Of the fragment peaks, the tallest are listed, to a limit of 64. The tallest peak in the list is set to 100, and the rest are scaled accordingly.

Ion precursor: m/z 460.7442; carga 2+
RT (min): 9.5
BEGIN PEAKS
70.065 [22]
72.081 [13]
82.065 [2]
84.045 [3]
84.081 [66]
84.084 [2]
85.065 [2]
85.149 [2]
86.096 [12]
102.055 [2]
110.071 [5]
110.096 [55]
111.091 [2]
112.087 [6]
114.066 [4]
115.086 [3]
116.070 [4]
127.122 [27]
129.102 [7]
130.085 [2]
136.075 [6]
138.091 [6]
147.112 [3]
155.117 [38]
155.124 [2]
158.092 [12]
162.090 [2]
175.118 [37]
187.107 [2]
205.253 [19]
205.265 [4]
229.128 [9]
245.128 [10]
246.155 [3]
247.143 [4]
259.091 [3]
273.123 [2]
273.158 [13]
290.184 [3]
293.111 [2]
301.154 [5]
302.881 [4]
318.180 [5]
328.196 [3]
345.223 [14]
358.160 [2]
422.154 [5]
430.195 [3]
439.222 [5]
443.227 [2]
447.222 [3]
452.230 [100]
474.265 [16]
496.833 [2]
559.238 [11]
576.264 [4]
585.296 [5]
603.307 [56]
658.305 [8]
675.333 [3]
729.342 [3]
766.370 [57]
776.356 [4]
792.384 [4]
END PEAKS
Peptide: (+26)-KYEEVAR
ID confidence: good
Alternatives: none
Mass error: -2.7 ppm
Bond coverage: 6 of 6
Precursor neutral mass: 919.474 Da
What each peak is:
- y1, 175.118
- y2, 246.155
- y3, 345.223
- y4, 474.265
- y5, 603.307
- y6, 766.370
- b1, 155.117
- b2, 318.180
- b3, 447.222
- b4, 576.264
- b5, 675.333
- y1-NH3, 158.092
- y2-NH3, 229.128
- y3-NH3, 328.196
- y5-H2O, 585.296
- b2-NH3, 301.154
- b3-NH3, 430.195
- b4-NH3, 559.238
- b5-NH3, 658.305
- b6-NH3, 729.342
- a1, 127.122
- a2, 290.184
- p-NH3 2+, 452.230
- int(EE), 259.091
- int(YE), 293.111
- int(EEV), 358.160
- int(YEE), 422.154
- immonium V, 72.081
- immonium E-H2O, 84.045
- immonium K-NH3, 84.081
- immonium E, 102.055
- immonium R-NH3, 112.087
- immonium Y, 136.075

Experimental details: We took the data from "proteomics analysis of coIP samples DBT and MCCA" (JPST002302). Taxonomy: Mus musculus. Conditions of this sample: genotype: wild type; treatment: anti-DBT antibody pull-down. The protease used was trypsin. Instrument: Q Exactive (fragmentation by HCD).